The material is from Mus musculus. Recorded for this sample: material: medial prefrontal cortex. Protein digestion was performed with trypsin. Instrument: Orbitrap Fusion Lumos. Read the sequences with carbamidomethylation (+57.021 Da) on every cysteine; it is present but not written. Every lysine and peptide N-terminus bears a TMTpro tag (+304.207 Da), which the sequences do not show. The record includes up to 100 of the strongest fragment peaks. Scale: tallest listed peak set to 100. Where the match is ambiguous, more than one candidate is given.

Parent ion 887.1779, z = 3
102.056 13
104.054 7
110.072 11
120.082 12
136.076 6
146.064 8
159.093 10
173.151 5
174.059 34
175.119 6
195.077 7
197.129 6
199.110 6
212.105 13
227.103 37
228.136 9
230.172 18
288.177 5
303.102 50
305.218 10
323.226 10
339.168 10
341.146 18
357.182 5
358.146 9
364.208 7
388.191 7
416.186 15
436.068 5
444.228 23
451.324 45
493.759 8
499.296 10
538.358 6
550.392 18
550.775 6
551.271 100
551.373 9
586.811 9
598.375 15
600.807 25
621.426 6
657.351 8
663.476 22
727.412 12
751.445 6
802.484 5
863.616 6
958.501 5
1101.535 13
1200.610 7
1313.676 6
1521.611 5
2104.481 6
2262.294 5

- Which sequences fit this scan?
  GHVECVDVLINQGASILVK (prob. 99%)

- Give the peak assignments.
  102.056 is immonium E, 110.072 is immonium H, 228.136 is internal-IN, 305.218 is whole tag, 364.208 is b4^2+, 444.228 is b5^2+, 451.324 is y1, 493.759 is b6^2+, 499.296 is b2, 550.392 is y2, 551.271 is b7^2+, 598.375 is b3, 600.807 is b8^2+, 657.351 is b9^2+, 663.476 is y3, 727.412 is b4, 1101.535 is b7, 1200.610 is b8, 1313.676 is b9